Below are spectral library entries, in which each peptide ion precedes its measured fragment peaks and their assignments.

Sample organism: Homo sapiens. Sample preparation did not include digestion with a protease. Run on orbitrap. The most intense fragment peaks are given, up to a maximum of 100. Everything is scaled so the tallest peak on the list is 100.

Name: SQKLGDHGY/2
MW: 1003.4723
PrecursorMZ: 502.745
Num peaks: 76
70.030 2
70.066 8
72.082 3
72.831 1
84.046 2 Q-17 immonium
84.081 40 K-17 immonium
86.097 9 L/I immonium
101.071 2 Q immonium
101.108 2 K immonium
105.067 80
110.072 54 H immonium
129.103 100
133.061 1
136.076 25 Y immonium
156.078 2
164.036 2
165.055 3
167.055 4
171.077 3
181.061 27
182.082 13 y1
188.104 3 a2
193.098 7
195.088 7 internal-HG
197.166 2
198.088 3 b2-18
198.287 2
199.072 16 b2-17
215.956 2
216.098 68 b2
218.642 2
218.668 6
225.158 2
239.102 20 y2
239.151 3
240.134 16
253.094 2 internal-DH
282.351 2
291.145 3
292.104 5
299.063 17
304.374 4
310.116 9 internal-GDH
310.181 2
327.168 6 b3-17
337.200 2
344.193 2 b3
365.194 3
367.139 3 internal-GDHG
376.163 32 y3
395.206 12
414.234 4 internal-KLGD
415.041 3
423.201 10 internal-LGDH
438.256 2
450.715 2 y8-17^2
457.276 13 b4
460.271 3
480.221 11
491.189 4 y4
523.305 2
530.199 5 y5-18
548.211 46 y5
551.293 12
608.312 3
626.328 3
629.323 3 b6
641.339 3
643.282 9 y6-18
661.291 70 y6
669.893 2
766.388 5 b7
771.371 4
789.390 74 y7
877.522 3
1004.479 15 prec
P(correct): 0.99

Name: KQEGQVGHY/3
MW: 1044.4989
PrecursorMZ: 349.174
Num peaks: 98
74.060 5
76.022 2
84.045 47 E-18 immonium
84.081 68 K-17 immonium
85.065 2
86.097 100
88.040 5
101.072 10 Q immonium
101.108 2 a1
102.055 10 E immonium
104.053 9
110.060 5
110.072 30 H immonium
112.087 4
120.081 3 b2-18^2
129.066 7
129.103 63
130.050 2
132.102 13
134.045 3
136.076 13 Y immonium
138.065 1
141.102 4
165.055 2
167.079 7
167.093 3
171.076 2
172.096 2
178.062 3
182.081 5 y1
183.113 9
195.088 26
195.112 2
197.024 5
201.124 6
205.098 1
209.092 1
212.139 1
216.098 5
220.117 2
222.124 2
223.108 1
231.125 2
235.071 1
239.150 4 b2-18
240.135 10 b2-17
252.135 1
257.161 5 b2
269.108 1
272.983 9
276.853 2
276.957 1
285.164 1
294.157 7
297.118 2
307.166 2
315.129 2
319.140 10 y2
331.124 6
332.111 3
340.727 1
341.125 5
351.167 4
368.190 2 b3-18
375.198 5
376.163 23 y3
377.197 2
386.201 2 b3
391.170 1
392.713 1
401.729 1
405.189 2
408.186 1
425.214 1 b4-18
443.225 5 b4
444.209 1
447.345 1
456.294 4
456.760 1
460.252 11
475.233 9 y4
487.276 2
513.351 1
527.273 1
554.261 1 b5-17
571.291 2 b5
584.391 2
586.261 7 y5-17
588.252 1
589.280 3
655.377 2
669.354 8
672.412 2
697.470 16
784.415 2
802.417 2
913.501 9
930.521 19
P(correct): 0.99

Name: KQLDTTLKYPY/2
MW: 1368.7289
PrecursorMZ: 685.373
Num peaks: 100
101.071 3 Q immonium
101.108 1 a1
102.056 2
104.053 2
110.072 27
120.081 6
129.066 3
129.103 41
136.076 26 Y immonium
155.093 9
165.055 7
182.082 13 y1
187.144 2
188.074 1
196.090 2
197.104 2
207.113 1
216.099 2
217.082 2 internal-DT
217.137 4
222.125 2
226.081 1
233.129 3
239.092 2
239.115 4
239.149 5 b2-18
240.135 6 b2-17
242.125 5
242.150 1 internal-QL
242.187 2 internal-LK
244.094 4
247.110 1
247.144 2
257.162 2 b2
261.123 4 y2-18
279.135 100 y2
299.063 1
301.158 3
304.372 3
309.155 1
326.145 2
329.152 2
340.124 2
345.143 1
352.233 1 b3-18
355.070 3
357.151 3
359.029 9
360.159 1
369.261 3
370.244 1 b3
377.163 1
413.205 2
429.094 2
430.088 5
431.213 3 internal-LDTT
442.199 14 y3
444.180 2
447.195 1
449.190 6
452.195 2
475.242 2
485.271 3 b4
513.200 2
531.214 5
536.284 2
538.241 7
544.304 4
556.255 19
566.235 8
570.295 2 y4
584.251 14
586.320 2 b5
607.346 2
622.274 2
637.304 2
640.275 8
650.261 4
662.350 2
663.349 4
667.282 7
668.275 6
669.356 2 b6-18
687.365 3 b6
711.134 4
722.370 2
765.406 2
782.437 5 b7-18
800.452 17 b7
817.447 6
835.455 8
928.545 10 b8
945.503 2
946.485 3
963.504 2
1056.594 2
1063.628 2
1073.605 24 b9-18
1091.600 16 b9
1092.618 10
P(correct): 0.99